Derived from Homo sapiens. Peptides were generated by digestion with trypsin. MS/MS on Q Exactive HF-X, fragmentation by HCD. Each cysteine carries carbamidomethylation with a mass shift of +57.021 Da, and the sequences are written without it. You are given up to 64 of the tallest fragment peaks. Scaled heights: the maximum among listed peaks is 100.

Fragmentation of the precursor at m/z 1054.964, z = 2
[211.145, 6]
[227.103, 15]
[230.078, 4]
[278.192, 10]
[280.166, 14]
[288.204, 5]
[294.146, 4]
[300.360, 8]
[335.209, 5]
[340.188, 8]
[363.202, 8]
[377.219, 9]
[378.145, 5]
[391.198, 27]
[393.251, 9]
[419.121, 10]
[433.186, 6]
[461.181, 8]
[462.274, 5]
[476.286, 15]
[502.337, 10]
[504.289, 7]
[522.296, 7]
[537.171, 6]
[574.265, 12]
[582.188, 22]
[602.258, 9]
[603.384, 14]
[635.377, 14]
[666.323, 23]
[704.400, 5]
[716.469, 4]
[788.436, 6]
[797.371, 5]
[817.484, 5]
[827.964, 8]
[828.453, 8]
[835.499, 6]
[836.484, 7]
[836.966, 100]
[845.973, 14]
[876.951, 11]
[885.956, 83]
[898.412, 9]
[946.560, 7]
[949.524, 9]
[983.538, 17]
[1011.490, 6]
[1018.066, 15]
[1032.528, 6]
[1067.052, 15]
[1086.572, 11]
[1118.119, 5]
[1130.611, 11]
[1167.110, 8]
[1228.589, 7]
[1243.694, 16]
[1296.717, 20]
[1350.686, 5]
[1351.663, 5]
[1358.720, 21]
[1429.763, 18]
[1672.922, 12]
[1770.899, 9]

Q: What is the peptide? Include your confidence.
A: [Acetyl]-M[Oxidation]DNYADLS[Phospho]DTELTTLLR
Estimated confidence: 0.95
Could also be: nothing close

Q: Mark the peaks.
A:
288.204 y2
419.121 b3
502.337 y4
522.296 y9-H2O 2+
582.188 b4
603.384 y5
716.469 y6
946.560 y8
1130.611 y10-H3PO4
1228.589 y10
1243.694 y11-H3PO4
1358.720 y12-H3PO4
1429.763 y13-H3PO4